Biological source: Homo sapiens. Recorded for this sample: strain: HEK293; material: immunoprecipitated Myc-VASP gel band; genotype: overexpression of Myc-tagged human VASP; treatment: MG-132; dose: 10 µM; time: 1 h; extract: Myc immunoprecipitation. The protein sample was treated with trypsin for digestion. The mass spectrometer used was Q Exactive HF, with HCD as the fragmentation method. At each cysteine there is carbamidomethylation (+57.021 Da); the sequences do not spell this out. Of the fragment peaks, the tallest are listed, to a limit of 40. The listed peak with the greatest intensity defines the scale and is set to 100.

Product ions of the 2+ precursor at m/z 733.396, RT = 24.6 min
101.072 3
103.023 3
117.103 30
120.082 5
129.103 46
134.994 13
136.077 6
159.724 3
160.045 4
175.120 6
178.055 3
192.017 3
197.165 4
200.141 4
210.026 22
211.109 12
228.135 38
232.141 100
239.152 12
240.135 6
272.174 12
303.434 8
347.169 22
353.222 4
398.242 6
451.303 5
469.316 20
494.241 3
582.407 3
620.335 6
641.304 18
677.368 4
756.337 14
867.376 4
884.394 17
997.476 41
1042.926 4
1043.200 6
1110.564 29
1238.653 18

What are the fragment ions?
ion	m/z
y1 +R	175.120
y2 +G	232.141
y3 +N[+0.9840]	347.169
y4 +F	494.241
y5 +F	641.304
y6 +D	756.337
y7 +Q	884.394
y8 +L	997.476
y9 +L	1110.564
y10 +K	1238.653
b2 +VQ	228.135
b4 +KL	469.316
b5 +L	582.407
y7-NH3	867.376
b2-NH3	211.109
b4-H2O	451.303
a2	200.141
Q immonium	101.072
F immonium	120.082

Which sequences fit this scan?
VQKLLQDFFN[+0.9840]GR (99%)